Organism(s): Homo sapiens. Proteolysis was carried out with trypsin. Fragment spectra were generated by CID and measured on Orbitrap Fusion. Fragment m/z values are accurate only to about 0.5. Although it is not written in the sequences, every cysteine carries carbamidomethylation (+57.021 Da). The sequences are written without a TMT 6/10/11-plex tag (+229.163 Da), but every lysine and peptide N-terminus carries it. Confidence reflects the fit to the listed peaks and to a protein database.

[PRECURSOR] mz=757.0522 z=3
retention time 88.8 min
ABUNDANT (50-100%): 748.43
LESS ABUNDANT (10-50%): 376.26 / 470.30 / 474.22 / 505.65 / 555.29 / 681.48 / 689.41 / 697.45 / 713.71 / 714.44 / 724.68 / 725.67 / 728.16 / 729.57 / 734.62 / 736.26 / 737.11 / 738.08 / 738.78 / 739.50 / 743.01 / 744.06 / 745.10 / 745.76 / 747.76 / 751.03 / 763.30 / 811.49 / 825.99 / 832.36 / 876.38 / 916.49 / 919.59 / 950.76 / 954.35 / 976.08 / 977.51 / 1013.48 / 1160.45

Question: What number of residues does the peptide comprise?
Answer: 18 amino acid residues.

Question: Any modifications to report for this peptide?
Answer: The answer is no.

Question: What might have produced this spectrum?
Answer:
1. DTQDHLAVFHLDSEASVR (confidence 0.99)

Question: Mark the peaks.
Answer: 763.30 y7, 876.38 y8, 1013.48 y9, 1160.45 y10, 689.41 b4, 470.30 b6++, 505.65 b7++, 555.29 b8++, 697.45 b10++, 811.49 b12++, 919.59 b14++, 745.10 b11-H2O++, 751.03 precursor-H2O+++

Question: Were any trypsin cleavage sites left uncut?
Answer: No missed sites.

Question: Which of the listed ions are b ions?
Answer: b4, b6, b7, b8, b10, b12 and b14.

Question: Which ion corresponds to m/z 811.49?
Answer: The ion at m/z 811.49 is b12++, corresponding to the first 12 residues (DTQDHLAVFHLD), charge 2+.